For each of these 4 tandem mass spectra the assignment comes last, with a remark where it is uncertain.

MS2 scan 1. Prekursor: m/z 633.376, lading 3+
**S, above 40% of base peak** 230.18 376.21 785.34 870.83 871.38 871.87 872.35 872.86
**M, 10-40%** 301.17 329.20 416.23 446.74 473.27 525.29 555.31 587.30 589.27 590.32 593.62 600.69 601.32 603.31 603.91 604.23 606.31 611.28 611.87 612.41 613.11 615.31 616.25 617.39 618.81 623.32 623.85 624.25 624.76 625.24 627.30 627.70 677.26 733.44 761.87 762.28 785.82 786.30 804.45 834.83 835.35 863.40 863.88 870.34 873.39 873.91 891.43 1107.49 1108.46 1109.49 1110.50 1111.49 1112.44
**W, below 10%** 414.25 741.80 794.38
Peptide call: (+229.16)-VSSSSTASASAK(+229.16)K(+229.16)
Conf.: 0.99
Other contenders: -
Bonds covered: 9 of 12
Fragment matches: 785.34 is y12²⁺, 376.21 is y1, 627.70 is precursor-H2O³⁺, 590.32 is b4, 329.20 is b1, 301.17 is a1, 611.28 is y8²⁺, 891.43 is y4, 762.28 is b12²⁺, 525.29 is y6²⁺, 677.26 is b5, 733.44 is y2, 804.45 is y3, 416.23 is b2, 741.80 is y11²⁺

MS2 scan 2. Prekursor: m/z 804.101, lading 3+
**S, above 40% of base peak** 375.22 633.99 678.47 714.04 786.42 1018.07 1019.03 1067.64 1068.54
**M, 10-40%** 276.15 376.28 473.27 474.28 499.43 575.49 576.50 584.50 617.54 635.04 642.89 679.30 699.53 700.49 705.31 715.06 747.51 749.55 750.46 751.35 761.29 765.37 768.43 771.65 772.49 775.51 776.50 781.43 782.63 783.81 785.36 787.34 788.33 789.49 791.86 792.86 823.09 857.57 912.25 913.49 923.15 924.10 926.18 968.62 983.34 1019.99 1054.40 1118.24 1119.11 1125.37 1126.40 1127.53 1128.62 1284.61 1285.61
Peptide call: (+229.16)-VLGSILNASTVAAAM(+15.99)C(+57.02)MVVTR at M+1
Conf.: 0.90
Other contenders: (+229.16)-VLGSILNASTVAAAMC(+57.02)M(+15.99)VVTR at M+1 (0.10)
The doubt is over which residue is modified.
Bonds covered: 10 of 20
Fragment matches for the first candidate: 1018.07 is b18²⁺, 633.99 is b11-H2O²⁺, 678.47 is b12²⁺, 1067.64 is b19²⁺, 375.22 is y3, 714.04 is b13²⁺, 749.55 is b14²⁺, 1284.61 is b11, 983.34 is y8, 474.28 is y4, 1054.40 is y9, 912.25 is y7, 276.15 is y2, 499.43 is b3 or b8²⁺, 584.50 is b10-H2O²⁺, 1118.24 is b20²⁺, 1125.37 is y10, 699.53 is b5, 968.62 is b17²⁺, 1285.61 is b11 iso1, 765.37 is y6, 823.09 is b15²⁺, 1126.40 is y10 iso1, 376.28 is y3 iso1, 642.89 is b11²⁺

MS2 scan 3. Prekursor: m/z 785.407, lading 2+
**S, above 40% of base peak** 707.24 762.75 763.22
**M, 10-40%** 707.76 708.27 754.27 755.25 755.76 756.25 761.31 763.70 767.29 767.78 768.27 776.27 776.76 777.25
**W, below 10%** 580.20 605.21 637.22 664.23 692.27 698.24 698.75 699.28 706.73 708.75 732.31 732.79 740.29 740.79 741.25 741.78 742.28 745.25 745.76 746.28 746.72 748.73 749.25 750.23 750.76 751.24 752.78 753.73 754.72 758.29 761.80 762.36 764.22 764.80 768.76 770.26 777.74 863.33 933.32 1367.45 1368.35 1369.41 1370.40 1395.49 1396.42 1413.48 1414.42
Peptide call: (+229.16)-GGNFSGR(+28.03)GGFGGSR
Conf.: 0.40
Other contenders: -
Fragment matches: 776.76 is precursor-H2O²⁺, 777.25 is precursor-NH3²⁺, 637.22 is y7, 749.25 is b6, 732.31 is b6-NH3, 692.27 is b5, 664.23 is a5, 580.20 is y6

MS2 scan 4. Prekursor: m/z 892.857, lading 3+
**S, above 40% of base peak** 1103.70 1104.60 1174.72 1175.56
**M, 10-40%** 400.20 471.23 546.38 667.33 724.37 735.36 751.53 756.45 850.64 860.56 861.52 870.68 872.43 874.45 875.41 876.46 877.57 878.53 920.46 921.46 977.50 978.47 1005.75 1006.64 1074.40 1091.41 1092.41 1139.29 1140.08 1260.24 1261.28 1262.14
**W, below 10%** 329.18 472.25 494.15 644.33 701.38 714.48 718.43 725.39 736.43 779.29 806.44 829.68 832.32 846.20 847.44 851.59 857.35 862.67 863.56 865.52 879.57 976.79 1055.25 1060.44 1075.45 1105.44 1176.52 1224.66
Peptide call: (+229.16)-VAAPVGPVGPTPTVLPMGAPVPR(+14.02)PR
Conf.: 0.75
Other contenders: (+229.16)-VAAPVGPVGPTPTVLPMGAPVPRPR(+14.02) (0.05)
The doubt is over which residue is modified.
Fragment matches for the first candidate: 1103.70 is y22²⁺, 1175.56 is b11, 1174.72 is y24²⁺, 471.23 is b3, 1005.75 is y20²⁺, 1139.29 is y23²⁺, 977.50 is b9, 1091.41 is y10, 400.20 is b2, 920.46 is b8, 724.37 is b6, 1092.41 is y10 iso1, 667.33 is b5, 921.46 is b8 iso1, 978.47 is b9 iso1, 546.38 is y10²⁺, 850.64 is y16²⁺, 751.53 is y14²⁺, 735.36 is y6, 329.18 is b1, 806.44 is y7, 863.56 is y8, 1060.44 is b21-H2O²⁺, 1055.25 is y21²⁺, 1176.52 is b11 iso1, 725.39 is b6 iso1, 472.25 is b3 iso1

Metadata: The study's record names Homo sapiens and Bos taurus. Sample details: strain: MM.1S; material: cells. The digesting enzyme was trypsin. Instrument used: Orbitrap Fusion Lumos. Fragmentation used: CID. Fragment tolerance: 0.5 m/z.